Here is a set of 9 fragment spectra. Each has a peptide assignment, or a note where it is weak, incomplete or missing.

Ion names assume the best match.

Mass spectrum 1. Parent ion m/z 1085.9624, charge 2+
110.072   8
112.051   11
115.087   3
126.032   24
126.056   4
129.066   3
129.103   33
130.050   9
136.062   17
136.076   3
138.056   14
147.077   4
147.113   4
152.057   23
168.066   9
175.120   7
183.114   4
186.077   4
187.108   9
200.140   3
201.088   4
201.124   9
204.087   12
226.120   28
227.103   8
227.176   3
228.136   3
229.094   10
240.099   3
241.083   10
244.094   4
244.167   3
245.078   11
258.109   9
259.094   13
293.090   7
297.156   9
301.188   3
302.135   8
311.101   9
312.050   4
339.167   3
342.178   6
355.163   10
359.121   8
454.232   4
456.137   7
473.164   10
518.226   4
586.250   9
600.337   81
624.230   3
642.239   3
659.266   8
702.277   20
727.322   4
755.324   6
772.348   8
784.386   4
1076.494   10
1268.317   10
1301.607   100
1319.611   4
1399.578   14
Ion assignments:
y1 +K 147.113
y5 600.337
y11 1399.578
b2 +SV 187.108
b3 +D 302.135
b6 +ENN 659.266
b7 +I 772.348
y1-H2O 129.103
y7-H3PO4 784.386
y9-H3PO4 1076.494
y11-H3PO4 1301.607
b6-NH3 642.239
b7-NH3 755.324
NNI internal 342.178
PEQ internal 355.163
DEN internal 359.121
PEQV internal 454.232
DENN internal 473.164
PQYE internal 518.226
Imm-Y 136.076
Candidates, best first:
* SVDENNIPQYES[Phospho]DPEQVK (90%)
Elemental formula: C88H136N23O39P
Mass error: -0.0 ppm
Taxon: Exaiptasia diaphana

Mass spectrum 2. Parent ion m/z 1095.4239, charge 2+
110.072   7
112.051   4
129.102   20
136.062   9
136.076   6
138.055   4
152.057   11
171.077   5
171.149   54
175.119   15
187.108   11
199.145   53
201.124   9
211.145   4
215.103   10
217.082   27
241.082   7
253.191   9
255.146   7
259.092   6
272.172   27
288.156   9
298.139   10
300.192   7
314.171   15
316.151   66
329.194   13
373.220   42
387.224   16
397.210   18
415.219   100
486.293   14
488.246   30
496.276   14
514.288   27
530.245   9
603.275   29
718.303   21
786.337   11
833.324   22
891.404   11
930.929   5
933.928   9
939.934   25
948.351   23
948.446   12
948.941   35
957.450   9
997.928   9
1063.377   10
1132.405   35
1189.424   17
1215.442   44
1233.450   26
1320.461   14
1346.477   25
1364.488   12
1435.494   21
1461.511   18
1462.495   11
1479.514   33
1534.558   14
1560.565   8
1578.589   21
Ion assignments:
y1 +R 175.119
y2 +P 272.172
y3 +T 373.220
y4 +D 488.246
y5 +D 603.275
y6 +D 718.303
y7 +D 833.324
y8 +D 948.351
y9 +D 1063.377
b2 +VV 199.145
b3 +T 300.192
b4 +D 415.219
b5 +V 514.288
y2-NH3 255.146
y10-H3PO4 1132.405
y11-H3PO4 1233.450
y12-H3PO4 1364.488
y13-H3PO4 1479.514
y14-H3PO4 1578.589
b4-H2O 397.210
b5-H2O 496.276
a2 171.149
a4 387.224
a5 486.293
DV-CO internal 187.108
VT internal 201.124
DV internal 215.103
TD internal 217.082
VTD-H2O internal 298.139
DVV internal 314.171
VTD internal 316.151
Candidates, best first:
* VVTDVVDMTS[Phospho]DDDDDDTPR (95%)
Elemental formula: C83H133N22O43PS
Mass error: -1.0 ppm
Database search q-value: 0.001
Taxon: Exaiptasia diaphana

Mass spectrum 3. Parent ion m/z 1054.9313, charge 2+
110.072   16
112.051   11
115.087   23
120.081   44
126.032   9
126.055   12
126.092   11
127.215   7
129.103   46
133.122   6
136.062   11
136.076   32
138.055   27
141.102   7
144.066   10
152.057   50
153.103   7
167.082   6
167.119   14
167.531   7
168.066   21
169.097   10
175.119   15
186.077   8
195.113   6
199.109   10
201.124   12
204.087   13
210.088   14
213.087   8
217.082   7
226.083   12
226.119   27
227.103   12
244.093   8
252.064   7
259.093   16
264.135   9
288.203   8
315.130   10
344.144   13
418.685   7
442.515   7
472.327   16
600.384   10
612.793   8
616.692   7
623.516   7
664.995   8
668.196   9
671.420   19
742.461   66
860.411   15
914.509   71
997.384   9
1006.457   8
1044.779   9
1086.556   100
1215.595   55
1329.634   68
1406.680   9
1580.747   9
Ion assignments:
y1 +R 175.119
y2 +L 288.203
y4 +AL 472.327
y5 +Q 600.384
y6 +A 671.420
y7 +A 742.461
y9 +GD 914.509
y11 +GD 1086.556
y12 +E 1215.595
y13 +N 1329.634
b4-H3PO4 315.130
GDA internal 244.093
Candidates, best first:
* ASSS[Phospho]S[Phospho]SLNEGDGDAAQALLR (20%)
* AS[Phospho]SSS[Phospho]SLNEGDGDAAQALLR (15%)
* ASS[Phospho]SS[Phospho]SLNEGDGDAAQALLR (15%)
* ASSS[Phospho]SS[Phospho]LNEGDGDAAQALLR (10%)

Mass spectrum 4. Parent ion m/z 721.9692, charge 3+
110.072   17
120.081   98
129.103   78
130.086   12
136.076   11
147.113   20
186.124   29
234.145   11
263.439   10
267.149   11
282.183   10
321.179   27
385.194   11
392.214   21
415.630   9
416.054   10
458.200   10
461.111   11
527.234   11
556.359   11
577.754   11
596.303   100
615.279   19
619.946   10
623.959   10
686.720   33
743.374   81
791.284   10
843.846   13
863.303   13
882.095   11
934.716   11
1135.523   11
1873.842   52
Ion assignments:
y1 +K 147.113
y2 +S 234.145
y3 +S 321.179
y4 +A 392.214
y6 +GF 596.303
y7 +F 743.374
b2 +KG 186.124
y1-H2O 129.103
y1-NH3 130.086
Imm-F 120.081
Candidates, best first:
* KGTKDSDMS[Phospho]DEFFGFASSK (40%)
* KGTKDS[Phospho]DMSDEFFGFASSK (30%)
* KGT[Phospho]KDSDMSDEFFGFASSK (20%)
Taxon: Exaiptasia diaphana

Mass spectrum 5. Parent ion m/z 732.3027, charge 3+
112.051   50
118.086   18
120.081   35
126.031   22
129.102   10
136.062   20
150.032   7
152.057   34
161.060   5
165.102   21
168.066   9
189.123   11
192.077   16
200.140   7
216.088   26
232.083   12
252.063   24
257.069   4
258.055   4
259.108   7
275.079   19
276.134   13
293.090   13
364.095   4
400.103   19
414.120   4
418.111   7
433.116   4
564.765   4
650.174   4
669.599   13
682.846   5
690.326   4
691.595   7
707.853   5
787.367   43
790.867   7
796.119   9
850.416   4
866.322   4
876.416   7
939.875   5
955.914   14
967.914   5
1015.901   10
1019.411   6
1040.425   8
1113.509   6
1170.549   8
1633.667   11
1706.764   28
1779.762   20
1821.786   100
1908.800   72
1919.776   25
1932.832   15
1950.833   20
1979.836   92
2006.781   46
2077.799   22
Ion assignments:
y1 +V 118.086
y2 +A 189.123
y13^2 790.867
y16 +DGS[Phospho] 1919.776
b2 +FQ 276.134
b13 1633.667
b16 +EDE 2006.781
b17 +A 2077.799
y15-H3PO4 1706.764
y16-H3PO4 1821.786
y17-NH3^2 1015.901
b2-NH3 259.108
b15-H3PO4 1779.762
b16-H3PO4 1908.800
b17-H3PO4 1979.836
Imm-F 120.081
Candidates, best first:
* FQDGS[Phospho]YREVGREEEDEAV (85%)
* FQDGSY[Phospho]REVGREEEDEAV (5%)
Elemental formula: C88H132N25O39P
Mass error: +0.5 ppm
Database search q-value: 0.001
Taxon: Exaiptasia diaphana

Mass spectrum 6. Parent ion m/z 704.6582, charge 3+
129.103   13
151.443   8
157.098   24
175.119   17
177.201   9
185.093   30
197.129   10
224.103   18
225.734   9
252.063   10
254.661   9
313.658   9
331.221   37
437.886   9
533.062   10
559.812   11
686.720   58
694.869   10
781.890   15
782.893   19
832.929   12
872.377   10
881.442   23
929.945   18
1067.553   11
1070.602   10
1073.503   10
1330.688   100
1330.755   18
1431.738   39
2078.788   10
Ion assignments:
y1 +R 175.119
y2 +R 331.221
y9^2 559.812
y11 +PD 1330.688
y12 +T 1431.738
y13^2 +M 781.890
b2 +SP 185.093
a2 157.098
Candidates, best first:
* SPS[Phospho]PTMTPDQVFQAVDRR (80%)
* SPSPT[Phospho]MTPDQVFQAVDRR (5%)
Taxon: Exaiptasia diaphana

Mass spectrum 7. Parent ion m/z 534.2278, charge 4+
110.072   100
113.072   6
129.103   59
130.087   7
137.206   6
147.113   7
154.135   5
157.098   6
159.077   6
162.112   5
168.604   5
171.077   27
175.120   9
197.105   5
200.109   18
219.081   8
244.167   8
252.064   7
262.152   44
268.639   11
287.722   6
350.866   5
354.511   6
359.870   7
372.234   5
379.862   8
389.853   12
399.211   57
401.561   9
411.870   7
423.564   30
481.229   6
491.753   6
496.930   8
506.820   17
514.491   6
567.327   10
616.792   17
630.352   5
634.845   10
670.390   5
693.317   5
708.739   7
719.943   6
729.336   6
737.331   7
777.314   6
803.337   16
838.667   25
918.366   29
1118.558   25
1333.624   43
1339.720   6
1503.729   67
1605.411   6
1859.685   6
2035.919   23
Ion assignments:
y1 +R 175.120
y2 +S 262.152
y3 +H 399.211
y3^2 200.109
y4^2 +H 268.639
b7 803.337
b8 +D 918.366
y10-H3PO4 1118.558
a2 219.081
Imm-H 110.072
Candidates, best first:
* DMDRVADDNRSVGS[Phospho]HHSR (50%)
* DMDRVADDNRS[Phospho]VGSHHSR (40%)
Taxon: Exaiptasia diaphana

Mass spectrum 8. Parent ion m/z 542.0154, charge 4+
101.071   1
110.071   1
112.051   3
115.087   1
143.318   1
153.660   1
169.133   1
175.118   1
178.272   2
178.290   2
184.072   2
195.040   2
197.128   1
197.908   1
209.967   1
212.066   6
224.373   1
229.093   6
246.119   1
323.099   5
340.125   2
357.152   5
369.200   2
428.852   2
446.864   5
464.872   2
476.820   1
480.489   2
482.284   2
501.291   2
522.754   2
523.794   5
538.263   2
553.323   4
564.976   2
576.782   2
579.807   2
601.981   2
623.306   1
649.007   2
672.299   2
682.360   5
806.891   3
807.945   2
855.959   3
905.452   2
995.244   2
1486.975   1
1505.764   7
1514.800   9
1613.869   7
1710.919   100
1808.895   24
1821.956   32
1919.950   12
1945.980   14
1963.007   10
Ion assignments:
y1 +R 175.118
y3 +GH 369.200
y4 +I 482.284
y5 +A 553.323
y6 +E 682.360
y11^2 672.299
y13^2 +LR 806.891
y13^3 538.263
y15 +PV 1808.895
b2 +NN 229.093
b3 +Q 357.152
y11-H3PO4^2 623.306
y13-H3PO4 1514.800
y14-H3PO4 1613.869
y15-H3PO4 1710.919
y15-H3PO4^2 855.959
b2-NH3 212.066
b3-NH3 340.125
PV-CO internal 169.133
PV internal 197.128
Imm-Q 101.071
Imm-H 110.071
Candidates, best first:
* NNQPVLRPPS[Phospho]YHEAIGHR (99%)
Elemental formula: C91H142N31O29P
Mass error: -0.1 ppm
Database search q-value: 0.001
Taxon: Exaiptasia diaphana

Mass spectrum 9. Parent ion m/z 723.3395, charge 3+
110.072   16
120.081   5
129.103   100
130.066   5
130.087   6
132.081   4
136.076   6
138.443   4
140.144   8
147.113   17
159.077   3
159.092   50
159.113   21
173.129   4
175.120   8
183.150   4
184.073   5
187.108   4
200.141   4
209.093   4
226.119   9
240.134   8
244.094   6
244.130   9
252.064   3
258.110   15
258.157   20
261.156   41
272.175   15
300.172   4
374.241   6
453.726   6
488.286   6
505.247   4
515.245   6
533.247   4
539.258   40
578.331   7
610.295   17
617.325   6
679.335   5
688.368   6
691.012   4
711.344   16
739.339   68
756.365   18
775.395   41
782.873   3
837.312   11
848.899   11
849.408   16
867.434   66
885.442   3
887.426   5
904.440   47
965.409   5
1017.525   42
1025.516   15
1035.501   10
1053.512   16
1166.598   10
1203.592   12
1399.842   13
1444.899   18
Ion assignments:
y1 +K 147.113
y2 +N 261.156
y3 +I 374.241
y4 +N 488.286
y5 +E 617.325
y6 +A 688.368
y7 +S 775.395
y8 +E 904.440
y9 +L 1017.525
y10 +W 1203.592
b2 +RT 258.157
b7 837.312
b8 +K 965.409
y1-H2O 129.103
y1-NH3 130.087
y2-NH3 244.130
b5-H3PO4 539.258
b6-H3PO4 610.295
b7-H3PO4 739.339
b8-H3PO4 867.434
b9-H3PO4 1053.512
b10-H3PO4 1166.598
b15-H3PO4^2 848.899
SA internal 159.077
EN internal 244.094
WL-CO internal 272.175
WL internal 300.172
Imm-W 159.092
b15-H3PO4^2+i 849.408
Candidates, best first:
* RTPS[Phospho]DAEKWLESAENINK (99%)
Elemental formula: C89H143N26O35P
Mass error: +0.9 ppm
Taxon: Exaiptasia diaphana

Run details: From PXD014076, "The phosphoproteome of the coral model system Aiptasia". Biological source: Exaiptasia diaphana. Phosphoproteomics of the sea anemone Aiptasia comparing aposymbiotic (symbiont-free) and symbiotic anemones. Cleavage enzyme: trypsin. Note that fragments of known charge are reported as if singly charged.